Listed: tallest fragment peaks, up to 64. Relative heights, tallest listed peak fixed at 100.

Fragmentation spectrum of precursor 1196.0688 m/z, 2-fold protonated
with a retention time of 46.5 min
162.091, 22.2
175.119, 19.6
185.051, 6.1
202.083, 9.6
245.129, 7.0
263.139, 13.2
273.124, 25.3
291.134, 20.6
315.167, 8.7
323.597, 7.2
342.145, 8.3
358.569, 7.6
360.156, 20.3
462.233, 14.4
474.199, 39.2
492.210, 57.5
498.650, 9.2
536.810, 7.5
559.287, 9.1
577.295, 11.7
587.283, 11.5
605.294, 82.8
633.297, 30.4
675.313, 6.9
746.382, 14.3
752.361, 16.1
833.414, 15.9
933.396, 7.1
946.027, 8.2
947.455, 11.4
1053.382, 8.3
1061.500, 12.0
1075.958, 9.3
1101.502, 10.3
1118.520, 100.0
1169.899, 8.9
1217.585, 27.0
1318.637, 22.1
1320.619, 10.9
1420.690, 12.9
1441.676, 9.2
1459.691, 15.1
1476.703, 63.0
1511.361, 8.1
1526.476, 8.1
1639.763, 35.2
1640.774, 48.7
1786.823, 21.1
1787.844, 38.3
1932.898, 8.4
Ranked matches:
* (+42.01)-FTSNIFYGTTVGNNSLGNSAER - 0.90
Bonds covered: 15 of 21
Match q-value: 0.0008
Source protein: Candidate beta-glycosidase Glycoside hydrolase family 16 (Fjoh_3867, A5FD36)
Residues: 184-205
Taxon: Flavobacterium johnsoniae
Order taken from the database: F1-T2, S3-N4, G8-T9, G17-N18, S19-E21
Peaks accounted for: {"a1": 162.091, "y1": 175.119, "internal-SN": 202.083, "a2": 263.139, "b2-H2O": 273.124, "b2": 291.134, "internal-SNI": 315.167, "b3-H2O": 360.156, "y4": 462.233, "b4-H2O": 474.199, "b4": 492.210, "a5": 577.295, "b5-H2O": 587.283, "b5": 605.294, "y6": 633.297, "y7": 746.382, "b6": 752.361, "y8": 833.414, "y9": 947.455, "y10": 1061.500, "y11-NH3": 1101.502, "y11": 1118.520, "y12": 1217.585, "y13": 1318.637, "y15-NH3": 1459.691, "y15": 1476.703, "y16": 1639.763, "y16 iso1": 1640.774, "y17": 1786.823}

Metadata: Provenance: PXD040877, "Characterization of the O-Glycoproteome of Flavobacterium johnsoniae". Sample: Flavobacterium johnsoniae UW101. The proteins had been digested by trypsin. Instrument = Orbitrap Fusion Lumos.